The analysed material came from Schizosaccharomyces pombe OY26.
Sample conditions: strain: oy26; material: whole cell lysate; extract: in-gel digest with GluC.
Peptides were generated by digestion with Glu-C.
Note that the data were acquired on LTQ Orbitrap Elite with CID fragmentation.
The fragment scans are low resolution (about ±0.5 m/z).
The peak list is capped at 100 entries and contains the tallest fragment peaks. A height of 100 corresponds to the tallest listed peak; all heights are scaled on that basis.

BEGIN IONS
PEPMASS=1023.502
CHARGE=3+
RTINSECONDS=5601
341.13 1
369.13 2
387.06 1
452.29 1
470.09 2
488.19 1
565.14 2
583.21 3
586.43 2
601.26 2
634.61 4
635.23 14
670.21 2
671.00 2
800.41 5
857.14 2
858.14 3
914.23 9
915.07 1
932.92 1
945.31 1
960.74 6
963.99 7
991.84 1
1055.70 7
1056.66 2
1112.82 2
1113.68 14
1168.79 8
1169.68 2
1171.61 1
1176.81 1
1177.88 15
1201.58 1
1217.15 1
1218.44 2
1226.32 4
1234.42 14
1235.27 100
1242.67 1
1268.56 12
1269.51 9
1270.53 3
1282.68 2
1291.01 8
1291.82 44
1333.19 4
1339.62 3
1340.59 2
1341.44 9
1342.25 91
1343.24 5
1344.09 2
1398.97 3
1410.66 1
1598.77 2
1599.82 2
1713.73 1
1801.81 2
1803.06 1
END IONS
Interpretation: GDTITIDQDIAVIDTSAAPPEGGSAGPKKDE
Reliability: fairly high, 90%
Modified residues: none; Elemental formula: C129H210N34O52; Calculated mass: 3067.4833 Da; Share of listed intensity explained: 20%; Source protein: Probable dihydrolipoyllysine-residue succinyltransferase component of 2-oxoglutarate dehydrogenase complex, mitochondrial (kgd2, O94681); Neutral mass: 3067.484 Da; Residues whose order the peaks leave open: G1-I4, D7-D9, I10-V12, I13-D14, T15-S16, P19-E31
Fragment matches: b(6)-H2O (583.21), y(13)^2 (635.23), y(19)^2 (914.23), y(22)^2 (1055.70), y(25)^2 (1234.42), y(13) (1268.56), y(13) isotope (1269.51), y(26)^2 (1291.01), y(27)^2 (1341.44), y(15) (1410.66), y(17) (1598.77), y(17) isotope (1599.82)